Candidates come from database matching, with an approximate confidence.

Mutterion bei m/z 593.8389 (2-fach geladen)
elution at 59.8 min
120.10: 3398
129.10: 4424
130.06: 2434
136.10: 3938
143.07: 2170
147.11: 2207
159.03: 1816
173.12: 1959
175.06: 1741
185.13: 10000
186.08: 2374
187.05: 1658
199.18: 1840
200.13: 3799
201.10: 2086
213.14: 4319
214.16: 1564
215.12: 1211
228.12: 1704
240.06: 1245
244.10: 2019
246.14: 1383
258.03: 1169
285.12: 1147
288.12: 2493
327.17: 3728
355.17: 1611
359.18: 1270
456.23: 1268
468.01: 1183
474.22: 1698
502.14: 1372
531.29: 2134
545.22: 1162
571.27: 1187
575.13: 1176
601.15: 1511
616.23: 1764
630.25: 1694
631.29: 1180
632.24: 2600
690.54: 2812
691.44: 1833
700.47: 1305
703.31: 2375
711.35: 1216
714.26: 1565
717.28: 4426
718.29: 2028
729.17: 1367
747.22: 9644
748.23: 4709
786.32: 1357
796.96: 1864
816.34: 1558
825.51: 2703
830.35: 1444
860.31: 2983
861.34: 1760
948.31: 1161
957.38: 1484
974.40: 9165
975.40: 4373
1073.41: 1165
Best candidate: LVNIDASDIVK - 99%
Chemical formula: C52H91N13O18; Precursor error: +2.3 ppm; Explained intensity: 45%; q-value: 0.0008; Taxon: Exaiptasia diaphana; Precursor neutral mass: 1185.663 Da
Ions assigned: 129.10 is y1-18; 147.11 is y1; 185.13 is a2; 213.14 is b2; 228.12 is y2-18; 246.14 is y2; 327.17 is b3; 359.18 is y3; 456.23 is y4-18; 474.22 is y4; 632.24 is y6; 747.22 is y7; 748.23 is y7 iso1; 860.31 is y8; 861.34 is y8 iso1; 957.38 is y9-17; 974.40 is y9; 975.40 is y9 iso1; 1073.41 is y10

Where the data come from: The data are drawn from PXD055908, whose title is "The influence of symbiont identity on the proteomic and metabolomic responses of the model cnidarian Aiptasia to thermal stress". Sample from Exaiptasia diaphana. Conditions of this sample: material: host tissue fraction (symbionts removed). Enzyme: trypsin. Acquisition details: instrument Orbitrap Fusion Lumos, fragmentation HCD. Fragment masses are of low resolution, good to about 0.5 m/z.